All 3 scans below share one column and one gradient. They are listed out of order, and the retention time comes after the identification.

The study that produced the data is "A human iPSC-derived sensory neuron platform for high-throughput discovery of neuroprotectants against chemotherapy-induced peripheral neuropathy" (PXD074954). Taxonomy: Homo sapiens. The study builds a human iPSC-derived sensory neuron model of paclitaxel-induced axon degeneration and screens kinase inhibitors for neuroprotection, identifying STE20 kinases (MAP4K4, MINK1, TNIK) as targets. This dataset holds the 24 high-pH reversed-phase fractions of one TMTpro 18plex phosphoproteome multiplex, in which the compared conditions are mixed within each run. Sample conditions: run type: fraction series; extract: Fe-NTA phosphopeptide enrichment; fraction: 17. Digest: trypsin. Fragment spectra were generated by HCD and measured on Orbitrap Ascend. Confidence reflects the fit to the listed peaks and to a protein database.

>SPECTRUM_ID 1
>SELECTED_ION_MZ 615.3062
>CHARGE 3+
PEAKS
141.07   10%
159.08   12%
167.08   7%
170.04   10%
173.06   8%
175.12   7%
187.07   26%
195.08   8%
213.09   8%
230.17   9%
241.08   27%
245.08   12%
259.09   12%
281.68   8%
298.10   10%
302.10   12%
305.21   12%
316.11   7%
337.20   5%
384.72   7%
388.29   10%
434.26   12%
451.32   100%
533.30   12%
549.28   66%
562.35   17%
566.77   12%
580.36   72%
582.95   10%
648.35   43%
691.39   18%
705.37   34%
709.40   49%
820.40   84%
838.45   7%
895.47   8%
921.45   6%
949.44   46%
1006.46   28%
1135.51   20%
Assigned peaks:
mz,ion
451.32,y1
580.36,y2
709.40,y3
838.45,y4
895.47,y5
434.26,b1
549.28,b2
648.35,b3
705.37,b4
820.40,b5
949.44,b6
1006.46,b7
1135.51,b8
562.35,y2-H2O
281.68,y2-H2O^2
691.39,y3-H2O
921.45,a6
159.08,internal EG-CO
173.06,internal GD
187.07,internal EG
241.08,internal EE-H2O
245.08,internal DE
259.09,internal EE
298.10,internal EGE-H2O
302.10,internal GDE
316.11,internal EGE
305.21,tag ion
Putative peptide: [+304.2071]-EDVGDEGEEEK[+304.2071] (confidence 99%)
Retention time: 33.1 min

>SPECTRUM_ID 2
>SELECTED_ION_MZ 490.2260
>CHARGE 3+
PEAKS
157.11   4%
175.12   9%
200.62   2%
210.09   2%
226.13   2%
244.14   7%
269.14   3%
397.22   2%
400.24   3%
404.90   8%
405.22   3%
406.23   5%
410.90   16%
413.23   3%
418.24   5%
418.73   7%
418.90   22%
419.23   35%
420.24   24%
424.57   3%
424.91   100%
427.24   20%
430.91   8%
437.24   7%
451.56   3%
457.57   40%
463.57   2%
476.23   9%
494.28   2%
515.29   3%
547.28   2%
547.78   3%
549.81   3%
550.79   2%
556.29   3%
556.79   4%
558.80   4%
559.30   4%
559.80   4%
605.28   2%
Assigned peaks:
mz,ion
175.12,y1
420.24,b1
157.11,y1-H2O
244.14,y2-H3PO4
400.24,y3-H3PO4
200.62,y3-H3PO4^2
476.23,y7-H3PO4^2
437.24,b5-H3PO4^2
515.29,b6-H3PO4^2
457.57,parent-H3PO4^3
Putative peptide: [+304.2071]-DLS[+79.9663]RDRS[+79.9663]R (confidence 99%)
Retention time: 24.4 min

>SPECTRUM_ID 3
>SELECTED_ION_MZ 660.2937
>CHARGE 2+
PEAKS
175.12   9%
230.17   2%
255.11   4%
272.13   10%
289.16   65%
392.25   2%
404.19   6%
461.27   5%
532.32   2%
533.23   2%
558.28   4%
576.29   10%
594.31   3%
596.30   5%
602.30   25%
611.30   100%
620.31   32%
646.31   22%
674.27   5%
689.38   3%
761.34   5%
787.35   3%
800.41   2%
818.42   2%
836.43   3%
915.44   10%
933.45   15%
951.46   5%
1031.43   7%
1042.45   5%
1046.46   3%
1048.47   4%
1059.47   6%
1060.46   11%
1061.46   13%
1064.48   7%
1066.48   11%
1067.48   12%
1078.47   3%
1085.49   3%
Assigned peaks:
mz,ion
175.12,y1
289.16,y2
404.19,y3
533.23,y4
646.31,y5
761.34,y6
392.25,b1
674.27,b3
787.35,b4
1031.43,b6
272.13,y2-NH3
461.27,b2-H3PO4
576.29,b3-H3PO4
689.38,b4-H3PO4
818.42,b5-H3PO4
933.45,b6-H3PO4
611.30,parent-H3PO4^2
Putative peptide: [+304.2071]-SS[+79.9663]DLEDNR (confidence 95%)
Retention time: 28.3 min